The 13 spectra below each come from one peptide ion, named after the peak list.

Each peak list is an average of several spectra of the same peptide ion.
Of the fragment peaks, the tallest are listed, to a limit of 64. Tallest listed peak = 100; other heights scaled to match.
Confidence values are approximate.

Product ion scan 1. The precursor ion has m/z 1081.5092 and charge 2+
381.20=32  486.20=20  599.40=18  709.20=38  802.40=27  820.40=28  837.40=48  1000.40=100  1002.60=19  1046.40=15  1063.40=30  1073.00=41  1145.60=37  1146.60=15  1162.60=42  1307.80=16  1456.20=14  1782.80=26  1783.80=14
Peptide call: ENLFLMADEVYQDNVYAK 0.90
Elemental formula: C97H144N22O32S | Monoisotopic mass: 2161.0038 Da | Intensity explained: 69% | Protein's organism: Danio rerio
Marked peaks: 1000.40 = y8; 837.40 = y7; 1162.60 = b10; 709.20 = y6; 381.20 = y3; 1063.40 = b9; 820.40 = y7-NH3; 802.40 = b7-NH3; 486.20 = b4-H2O; 599.40 = b5-H2O; 1046.40 = b9-NH3

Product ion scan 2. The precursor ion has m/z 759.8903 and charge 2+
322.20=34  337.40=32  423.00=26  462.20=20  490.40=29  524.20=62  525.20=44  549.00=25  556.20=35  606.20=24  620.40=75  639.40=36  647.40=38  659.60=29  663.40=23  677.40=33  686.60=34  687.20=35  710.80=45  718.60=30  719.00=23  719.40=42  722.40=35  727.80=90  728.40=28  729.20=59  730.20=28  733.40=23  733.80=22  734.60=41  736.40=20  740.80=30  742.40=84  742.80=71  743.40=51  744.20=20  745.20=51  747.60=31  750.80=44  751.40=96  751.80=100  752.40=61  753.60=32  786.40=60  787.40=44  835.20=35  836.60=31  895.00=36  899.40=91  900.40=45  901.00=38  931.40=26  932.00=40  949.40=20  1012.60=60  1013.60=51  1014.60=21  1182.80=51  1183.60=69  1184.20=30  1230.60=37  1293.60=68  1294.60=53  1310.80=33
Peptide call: AHQGLLLM(ox)DTTFR 0.99
Elemental formula: C66H107N19O20S | Monoisotopic mass: 1517.7660 Da | Intensity explained: 27%
Marked peaks: 899.40 = y7; 620.40 = b6; 524.20 = y4; 786.40 = y6; 1012.60 = y8; 1182.80 = y10; 900.40 = y7 isotope; 750.80 = parent-H2O++; 639.40 = y5; 322.20 = y2; 1310.80 = y11; 337.40 = b3; 490.40 = b5-NH3; 423.00 = y3; 549.00 = b10++; 733.40 = b7

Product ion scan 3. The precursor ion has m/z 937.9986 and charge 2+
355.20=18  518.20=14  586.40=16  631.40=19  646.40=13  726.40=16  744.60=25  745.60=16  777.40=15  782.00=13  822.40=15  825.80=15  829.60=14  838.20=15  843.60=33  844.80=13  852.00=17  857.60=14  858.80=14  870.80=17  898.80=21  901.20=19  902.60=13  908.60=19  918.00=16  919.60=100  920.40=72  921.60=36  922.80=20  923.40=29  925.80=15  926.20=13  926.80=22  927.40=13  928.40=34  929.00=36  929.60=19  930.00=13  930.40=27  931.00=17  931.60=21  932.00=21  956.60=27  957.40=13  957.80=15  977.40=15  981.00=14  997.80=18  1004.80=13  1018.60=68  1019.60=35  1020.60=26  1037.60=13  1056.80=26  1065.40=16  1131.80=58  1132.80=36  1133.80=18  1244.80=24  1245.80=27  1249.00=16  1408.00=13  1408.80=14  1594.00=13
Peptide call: LPAGEYIIVPSTFEPNK 0.90
Elemental formula: C88H135N19O26 | Monoisotopic mass: 1873.9826 Da | Intensity explained: 40%
Marked peaks: 919.60 = y8; 920.40 = y8 isotope; 1018.60 = y9; 1131.80 = y10; 929.00 = parent-H2O++; 1132.80 = y10 isotope; 1019.60 = y9 isotope; 956.60 = b9; 744.60 = b7; 1244.80 = y11; 631.40 = b6; 726.40 = b7-H2O; 822.40 = y7; 857.60 = b8; 829.60 = a8; 1594.00 = y14; 957.40 = b9 isotope

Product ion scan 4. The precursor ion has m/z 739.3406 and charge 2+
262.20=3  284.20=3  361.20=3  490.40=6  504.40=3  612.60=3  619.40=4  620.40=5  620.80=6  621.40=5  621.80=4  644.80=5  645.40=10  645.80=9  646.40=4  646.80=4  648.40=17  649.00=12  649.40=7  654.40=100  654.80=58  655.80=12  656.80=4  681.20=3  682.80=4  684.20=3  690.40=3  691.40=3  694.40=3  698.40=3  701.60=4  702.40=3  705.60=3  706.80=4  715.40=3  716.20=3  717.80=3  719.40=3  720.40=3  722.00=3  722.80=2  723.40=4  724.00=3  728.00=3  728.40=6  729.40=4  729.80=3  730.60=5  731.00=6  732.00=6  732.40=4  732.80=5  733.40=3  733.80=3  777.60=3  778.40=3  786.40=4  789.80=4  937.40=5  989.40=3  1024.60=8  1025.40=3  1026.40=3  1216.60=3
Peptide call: GLPWSC(cam)SAEEVSR 0.99
Elemental formula: C62H96N18O22S | Monoisotopic mass: 1476.6667 Da | Intensity explained: 36%
Marked peaks: 654.40 = y11++; 645.40 = y11-H2O++; 1024.60 = y9; 490.40 = y4; 937.40 = y8; 619.40 = y5; 701.60 = b6; 1025.40 = y9 isotope; 777.60 = y7; 1216.60 = b11; 262.20 = y2; 690.40 = y6; 361.20 = y3

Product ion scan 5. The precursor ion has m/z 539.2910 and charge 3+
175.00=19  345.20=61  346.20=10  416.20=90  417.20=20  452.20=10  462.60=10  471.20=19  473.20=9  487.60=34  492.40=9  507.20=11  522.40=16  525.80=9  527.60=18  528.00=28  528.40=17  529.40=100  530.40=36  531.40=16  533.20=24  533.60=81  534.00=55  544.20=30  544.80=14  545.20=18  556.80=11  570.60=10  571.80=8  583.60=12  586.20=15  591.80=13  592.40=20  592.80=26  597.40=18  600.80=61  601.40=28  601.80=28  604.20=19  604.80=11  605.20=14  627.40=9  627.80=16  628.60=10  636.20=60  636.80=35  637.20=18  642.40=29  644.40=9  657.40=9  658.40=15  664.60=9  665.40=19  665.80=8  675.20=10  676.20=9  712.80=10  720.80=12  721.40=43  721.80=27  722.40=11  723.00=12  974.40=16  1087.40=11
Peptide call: NAM(ox)SALAANNLLAGLR 0.90
Elemental formula: C67H118N22O22S | Monoisotopic mass: 1614.8512 Da | Intensity explained: 53%
Marked peaks: 529.40 = y5; 416.20 = y4; 533.60 = parent-H2O+++; 345.20 = y3; 600.80 = b12++; 636.20 = b13++; 721.40 = b15++; 530.40 = y5 isotope; 487.60 = b10++; 544.20 = b11++; 642.40 = y6; 417.20 = y4 isotope; 471.20 = y9++; 604.20 = b6; 175.00 = y1; 974.40 = b10; 586.20 = b6-H2O; 591.80 = b12-H2O++; 1087.40 = b11; 675.20 = b7; 627.40 = b13-H2O++

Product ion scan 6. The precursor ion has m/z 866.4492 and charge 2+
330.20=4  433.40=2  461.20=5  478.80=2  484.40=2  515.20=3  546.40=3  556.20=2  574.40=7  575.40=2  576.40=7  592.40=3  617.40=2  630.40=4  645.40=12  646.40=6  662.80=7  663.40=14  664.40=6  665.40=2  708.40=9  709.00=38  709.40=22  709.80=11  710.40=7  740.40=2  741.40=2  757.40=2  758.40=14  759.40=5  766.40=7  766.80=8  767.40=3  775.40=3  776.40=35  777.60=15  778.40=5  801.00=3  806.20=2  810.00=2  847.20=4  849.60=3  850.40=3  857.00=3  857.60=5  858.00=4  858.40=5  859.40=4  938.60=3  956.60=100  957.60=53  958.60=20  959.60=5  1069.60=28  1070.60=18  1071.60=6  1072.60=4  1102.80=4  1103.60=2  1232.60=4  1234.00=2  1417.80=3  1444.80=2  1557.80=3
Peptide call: ISDPSYLPTQQDVLR 0.99
Elemental formula: C76H122N20O26 | Monoisotopic mass: 1730.8839 Da | Intensity explained: 65%
Marked peaks: 956.60 = y8; 957.60 = y8 isotope; 709.00 = y12++; 776.40 = b7; 1069.60 = y9; 1070.60 = y9 isotope; 777.60 = b7 isotope; 663.40 = b6; 758.40 = y6; 645.40 = b6-H2O; 766.40 = y13++; 646.40 = b6-H2O isotope; 664.40 = b6 isotope; 857.60 = parent-H2O++; 759.40 = y6 isotope; 1232.60 = y10; 630.40 = y5; 1557.80 = b14; 938.60 = y8-H2O; 478.80 = y8++; 740.40 = y6-H2O; 1444.80 = b13; 810.00 = y14++

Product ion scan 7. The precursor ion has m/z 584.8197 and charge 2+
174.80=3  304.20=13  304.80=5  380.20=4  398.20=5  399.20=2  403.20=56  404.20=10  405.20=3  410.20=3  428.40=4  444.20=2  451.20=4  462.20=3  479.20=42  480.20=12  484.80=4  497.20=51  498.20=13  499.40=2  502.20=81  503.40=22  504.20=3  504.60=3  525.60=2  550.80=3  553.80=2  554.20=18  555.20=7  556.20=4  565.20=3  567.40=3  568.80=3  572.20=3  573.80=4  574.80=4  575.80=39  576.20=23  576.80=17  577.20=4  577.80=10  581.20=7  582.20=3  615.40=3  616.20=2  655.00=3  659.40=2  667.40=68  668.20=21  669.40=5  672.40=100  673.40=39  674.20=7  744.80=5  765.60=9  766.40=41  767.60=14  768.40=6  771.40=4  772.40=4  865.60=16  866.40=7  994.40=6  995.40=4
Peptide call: Q(pyro)ANTVGLVVER 0.99
Elemental formula: C50H85N15O17 | Monoisotopic mass: 1167.6248 Da | Intensity explained: 75%
Marked peaks: 672.40 = y6; 502.20 = y4; 667.40 = b7; 403.20 = y3; 497.20 = b5; 479.20 = b5-H2O; 766.40 = b8; 673.40 = y6 isotope; 575.80 = parent-H2O++; 503.40 = y4 isotope; 554.20 = b6; 865.60 = b9; 767.60 = b8 isotope; 498.20 = b5 isotope; 304.20 = y2; 404.20 = y3 isotope; 866.40 = b9 isotope; 555.20 = b6 isotope; 398.20 = b4; 380.20 = b4-H2O; 771.40 = y7; 615.40 = y5

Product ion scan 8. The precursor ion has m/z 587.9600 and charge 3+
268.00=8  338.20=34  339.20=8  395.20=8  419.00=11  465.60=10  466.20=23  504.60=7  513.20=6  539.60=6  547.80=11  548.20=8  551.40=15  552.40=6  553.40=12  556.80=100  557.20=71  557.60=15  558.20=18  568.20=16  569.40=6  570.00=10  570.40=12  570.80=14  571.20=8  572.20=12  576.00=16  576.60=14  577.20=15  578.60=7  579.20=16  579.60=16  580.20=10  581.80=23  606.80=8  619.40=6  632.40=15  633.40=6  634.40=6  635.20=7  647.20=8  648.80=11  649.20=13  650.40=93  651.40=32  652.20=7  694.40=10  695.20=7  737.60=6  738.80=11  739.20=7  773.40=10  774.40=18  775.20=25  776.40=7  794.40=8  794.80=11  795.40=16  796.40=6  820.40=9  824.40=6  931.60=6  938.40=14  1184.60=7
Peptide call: LTAPPAVSSDEDIQYR 0.99
Elemental formula: C76H120N20O28 | Monoisotopic mass: 1760.8581 Da | Intensity explained: 46%
Marked peaks: 556.80 = y9++; 650.40 = b7; 338.20 = y2; 651.40 = b7 isotope; 466.20 = y3; 774.40 = y14++; 579.20 = y4; 551.40 = b6; 632.40 = b7-H2O; 938.40 = y7; 649.20 = b13++; 794.80 = b15++; 738.80 = y13++; 547.80 = y9-H2O++; 694.40 = y5; 513.20 = y8++; 824.40 = b9; 552.40 = b6 isotope; 737.60 = b8; 633.40 = b7-H2O isotope

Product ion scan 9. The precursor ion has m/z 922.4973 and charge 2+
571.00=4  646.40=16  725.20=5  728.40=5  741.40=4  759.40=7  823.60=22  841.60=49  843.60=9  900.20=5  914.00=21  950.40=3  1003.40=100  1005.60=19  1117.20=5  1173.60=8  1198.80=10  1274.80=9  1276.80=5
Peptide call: ELVEVTGIPFLPTPM(ox)GK 0.90
Elemental formula: C85H138N18O25S | Monoisotopic mass: 1842.9801 Da | Intensity explained: 75%
Marked peaks: 1003.40 = y9; 841.60 = b8; 823.60 = b8-H2O; 646.40 = y6; 1198.80 = b11; 1274.80 = y12; 1173.60 = y11; 759.40 = y7; 728.40 = b7; 741.40 = y7-H2O

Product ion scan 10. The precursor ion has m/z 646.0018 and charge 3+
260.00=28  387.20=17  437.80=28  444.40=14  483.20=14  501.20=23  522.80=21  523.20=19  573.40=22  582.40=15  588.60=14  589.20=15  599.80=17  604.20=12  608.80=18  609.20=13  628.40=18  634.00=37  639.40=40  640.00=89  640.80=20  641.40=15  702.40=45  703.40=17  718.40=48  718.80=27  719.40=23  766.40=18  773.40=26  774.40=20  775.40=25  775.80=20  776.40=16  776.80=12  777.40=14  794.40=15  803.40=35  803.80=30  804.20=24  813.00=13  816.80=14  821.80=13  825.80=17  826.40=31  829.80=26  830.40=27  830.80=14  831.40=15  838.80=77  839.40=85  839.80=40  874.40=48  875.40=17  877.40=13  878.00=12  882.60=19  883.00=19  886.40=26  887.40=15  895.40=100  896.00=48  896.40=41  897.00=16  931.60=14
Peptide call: GDLTNPYSTITAEEIAIK 0.99
Elemental formula: C85H138N20O31 | Monoisotopic mass: 1934.9837 Da | Intensity explained: 43%
Marked peaks: 895.40 = b17++; 640.00 = parent-H2O+++; 839.40 = b16++; 874.40 = y8; 718.40 = y13++; 702.40 = y6; 803.40 = b15++; 826.40 = y15++; 260.00 = y2; 773.40 = y7; 775.40 = y14++; 501.20 = b5; 573.40 = y5; 882.60 = y16++; 387.20 = b4 or y7++; 703.40 = y6 isotope; 875.40 = y8 isotope; 582.40 = b11++; 444.40 = y4; 588.60 = y11++; 483.20 = b5-H2O

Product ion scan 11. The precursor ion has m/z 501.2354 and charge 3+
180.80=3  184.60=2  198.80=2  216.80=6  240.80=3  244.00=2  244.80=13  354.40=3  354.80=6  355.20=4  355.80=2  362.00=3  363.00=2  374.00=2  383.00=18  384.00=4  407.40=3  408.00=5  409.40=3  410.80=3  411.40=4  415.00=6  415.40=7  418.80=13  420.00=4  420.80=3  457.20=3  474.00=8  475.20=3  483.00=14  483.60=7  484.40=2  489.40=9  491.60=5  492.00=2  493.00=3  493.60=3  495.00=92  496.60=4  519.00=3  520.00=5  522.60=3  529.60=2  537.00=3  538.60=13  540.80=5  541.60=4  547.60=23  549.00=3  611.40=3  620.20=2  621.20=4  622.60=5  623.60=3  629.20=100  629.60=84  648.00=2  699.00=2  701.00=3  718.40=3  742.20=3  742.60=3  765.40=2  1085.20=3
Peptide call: DEYEEAGPSIVHR 0.99
Elemental formula: C64H96N18O24 | Monoisotopic mass: 1500.6845 Da | Intensity explained: 55%
Marked peaks: 629.20 = y11++; 495.00 = parent-H2O+++; 547.60 = y10++; 383.00 = y7++; 483.00 = y9++; 418.80 = y8++; 244.80 = b2; 538.60 = y10-H2O++; 489.40 = b9++; 354.80 = y6++; 408.00 = b3; 611.40 = y5; 765.40 = y7

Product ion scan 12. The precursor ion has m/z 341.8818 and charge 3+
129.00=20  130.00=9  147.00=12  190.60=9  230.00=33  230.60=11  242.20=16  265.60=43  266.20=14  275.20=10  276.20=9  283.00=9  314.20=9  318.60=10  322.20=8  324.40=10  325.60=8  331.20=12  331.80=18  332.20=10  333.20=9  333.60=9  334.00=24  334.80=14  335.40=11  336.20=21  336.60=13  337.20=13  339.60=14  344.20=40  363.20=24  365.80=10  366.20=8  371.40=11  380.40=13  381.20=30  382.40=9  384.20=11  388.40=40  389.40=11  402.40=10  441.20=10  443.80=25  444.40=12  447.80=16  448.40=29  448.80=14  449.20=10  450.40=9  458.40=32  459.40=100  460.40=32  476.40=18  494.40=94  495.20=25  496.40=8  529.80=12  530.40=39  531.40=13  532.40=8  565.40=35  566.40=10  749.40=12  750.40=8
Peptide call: HGVSLAALKK 0.99
Elemental formula: C46H82N14O12 | Monoisotopic mass: 1022.6237 Da | Intensity explained: 49%
Marked peaks: 459.40 = y4; 494.40 = b5; 265.60 = y5++; 388.40 = y3; 530.40 = y5; 565.40 = b6; 460.40 = y4 isotope; 381.20 = b4; 495.20 = b5 isotope; 443.80 = y9++; 363.20 = b4-H2O; 336.20 = parent-H2O+++; 531.40 = y5 isotope; 749.40 = b8; 389.40 = y3 isotope; 275.20 = y2; 365.80 = y7++; 566.40 = b6 isotope; 382.40 = b4 isotope; 322.20 = y6++

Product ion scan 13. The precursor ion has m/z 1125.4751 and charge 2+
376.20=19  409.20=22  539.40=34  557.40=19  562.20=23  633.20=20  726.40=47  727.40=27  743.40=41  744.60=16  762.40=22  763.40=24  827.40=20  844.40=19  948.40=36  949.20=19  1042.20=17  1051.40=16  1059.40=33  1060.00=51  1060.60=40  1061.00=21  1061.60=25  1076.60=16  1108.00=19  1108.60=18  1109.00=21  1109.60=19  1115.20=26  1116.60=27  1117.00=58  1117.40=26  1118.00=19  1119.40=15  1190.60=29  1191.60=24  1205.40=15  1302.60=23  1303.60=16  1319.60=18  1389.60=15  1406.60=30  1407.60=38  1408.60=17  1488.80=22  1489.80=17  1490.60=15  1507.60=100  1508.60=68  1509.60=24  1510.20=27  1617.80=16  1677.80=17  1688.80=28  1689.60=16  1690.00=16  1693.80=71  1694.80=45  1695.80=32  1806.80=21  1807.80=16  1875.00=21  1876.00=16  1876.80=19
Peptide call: DNLTLWTSENQGEEAGENEN 0.99
Elemental formula: C91H136N26O41 | Monoisotopic mass: 2248.9356 Da | Intensity explained: 62% | Protein's organism: Danio rerio
Marked peaks: 1507.60 = y14; 1693.80 = y15; 1508.60 = y14 isotope; 726.40 = b6-NH3; 1694.80 = y15 isotope; 743.40 = b6; 1060.60 = b9; 948.40 = y9; 539.40 = b5-H2O; 1059.40 = y10-NH3; 1406.60 = y13; 1190.60 = y11; 1688.80 = b15; 727.40 = b6-NH3 isotope; 1116.60 = parent-H2O++; 1191.60 = y11 isotope; 562.20 = y5; 1302.60 = b11; 1488.80 = b13; 762.40 = y7; 1875.00 = b17; 1806.80 = y16; 633.20 = y6; 827.40 = b7-NH3; 557.40 = b5; 844.40 = b7; 376.20 = y3; 1319.60 = y12; 1489.80 = b13 isotope; 1303.60 = b11 isotope; 1876.00 = b17 isotope; 1617.80 = b14; 1807.80 = y16 isotope; 1076.60 = y10; 744.60 = b6 isotope; 1389.60 = y13-NH3

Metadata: The material is from Danio rerio. Frag. method: CID. Fragment masses are of low resolution, good to about 0.5 m/z.